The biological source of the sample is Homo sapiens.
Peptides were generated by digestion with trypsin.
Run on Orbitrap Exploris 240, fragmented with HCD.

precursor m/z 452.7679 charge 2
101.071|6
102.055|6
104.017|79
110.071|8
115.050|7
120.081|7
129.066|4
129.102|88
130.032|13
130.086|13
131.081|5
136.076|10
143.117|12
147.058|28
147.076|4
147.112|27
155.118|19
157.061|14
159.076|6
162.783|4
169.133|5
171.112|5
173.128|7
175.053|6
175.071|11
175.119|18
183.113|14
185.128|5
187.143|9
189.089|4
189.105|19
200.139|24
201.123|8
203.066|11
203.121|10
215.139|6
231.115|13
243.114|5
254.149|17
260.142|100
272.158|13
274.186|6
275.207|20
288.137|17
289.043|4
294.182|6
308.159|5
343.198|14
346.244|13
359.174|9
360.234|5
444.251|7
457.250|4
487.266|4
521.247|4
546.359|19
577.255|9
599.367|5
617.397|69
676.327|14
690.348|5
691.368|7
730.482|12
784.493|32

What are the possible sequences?
#1 C[+71.0371]LASIAKK: good

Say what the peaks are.
y_1 147.112, y_2 275.207, y_3 346.244, y_5 546.359, y_6 617.397, y_7 730.482, b_2 288.137, b_3 359.174, y_1-H2O 129.102, y_1-NH3 130.086, a_1 147.058, a_2 260.142, prec-NH3++ 444.251, internal LAS-H2O 254.149, internal LAS 272.158, internal ASIA 343.198

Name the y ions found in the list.
y1, y2, y3, y5, y6 and y7.